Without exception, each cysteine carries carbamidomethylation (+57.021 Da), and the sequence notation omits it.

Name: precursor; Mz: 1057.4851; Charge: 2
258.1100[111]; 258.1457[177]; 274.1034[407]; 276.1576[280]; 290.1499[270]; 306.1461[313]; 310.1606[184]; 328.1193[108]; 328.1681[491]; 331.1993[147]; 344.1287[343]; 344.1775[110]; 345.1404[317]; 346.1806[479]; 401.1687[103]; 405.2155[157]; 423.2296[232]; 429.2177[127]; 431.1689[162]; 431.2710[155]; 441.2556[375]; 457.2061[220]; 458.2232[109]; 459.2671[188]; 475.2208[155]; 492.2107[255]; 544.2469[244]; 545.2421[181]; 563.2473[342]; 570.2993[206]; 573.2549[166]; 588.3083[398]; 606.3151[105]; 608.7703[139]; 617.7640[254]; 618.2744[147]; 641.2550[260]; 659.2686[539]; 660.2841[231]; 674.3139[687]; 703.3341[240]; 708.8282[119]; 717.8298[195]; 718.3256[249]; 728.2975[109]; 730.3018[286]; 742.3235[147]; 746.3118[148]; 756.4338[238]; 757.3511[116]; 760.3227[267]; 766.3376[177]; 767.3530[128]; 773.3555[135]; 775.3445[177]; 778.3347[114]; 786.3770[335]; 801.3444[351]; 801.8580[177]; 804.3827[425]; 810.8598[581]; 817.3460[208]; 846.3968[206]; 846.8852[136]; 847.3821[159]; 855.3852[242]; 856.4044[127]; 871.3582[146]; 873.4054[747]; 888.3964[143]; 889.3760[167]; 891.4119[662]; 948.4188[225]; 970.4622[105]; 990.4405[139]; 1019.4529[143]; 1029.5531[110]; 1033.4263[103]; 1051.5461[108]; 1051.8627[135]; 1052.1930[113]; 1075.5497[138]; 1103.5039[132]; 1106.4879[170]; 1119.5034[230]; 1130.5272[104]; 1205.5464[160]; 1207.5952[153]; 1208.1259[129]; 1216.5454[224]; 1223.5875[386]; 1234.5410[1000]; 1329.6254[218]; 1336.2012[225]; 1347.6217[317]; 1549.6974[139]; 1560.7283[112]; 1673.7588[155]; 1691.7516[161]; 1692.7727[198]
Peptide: MLTIEDTSPMDISDAAFASV (0.99)
Mods: none
Elemental formula: C90H144N20O34S2
Theoretical neutral mass: 2112.9595 Da
Precursor error: -1.8 ppm
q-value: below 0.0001
Organism: Myxococcus xanthus
Measured neutral mass: 2112.956 Da
Ions assigned:
258.1100	int. DAA
258.1457	y(3)-H2O
274.1034	int. SDA
276.1576	y(3)
290.1499	int. AAF
306.1461	int. FAS
328.1681	b(3)-H2O
344.1287	int. PMD
345.1404	int. SDAA
346.1806	b(3)
401.1687	int. DTSP
405.2155	y(4)-H2O
423.2296	y(4)
431.2710	a(4)
441.2556	b(4)-H2O
459.2671	b(4)
544.2469	int. PMDIS
570.2993	b(5)-H2O
588.3083	b(5)
659.2686	int. PMDISD
703.3341	b(6)
767.3530	y(8)
786.3770	b(7)-H2O
804.3827	b(7)
873.4054	b(8)-H2O
891.4119	b(8)
970.4622	b(9)-H2O
1119.5034	b(10)
1205.5464	y(12)-H2O
1216.5454	b(11)-H2O
1234.5410	b(11)
1329.6254	b(12)-H2O
1347.6217	b(12)
1549.6974	b(14)
1673.7588	b(16)-H2O
1691.7516	b(16)

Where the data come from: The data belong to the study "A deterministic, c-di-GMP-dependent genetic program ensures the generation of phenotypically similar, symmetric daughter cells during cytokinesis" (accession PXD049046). The material is from Myxococcus xanthus. The sample: material: cells; treatment: biotin 100 µM and cephalexin 35 µg/ml; time: 4 h; medium: 1% CTT liquid medium; extract: streptavidin enrichment of biotinylated proteins, on-bead tryptic digest. The enzyme used for digestion was trypsin. For these measurements the instrument was Orbitrap Exploris 480 and fragmentation was done by HCD.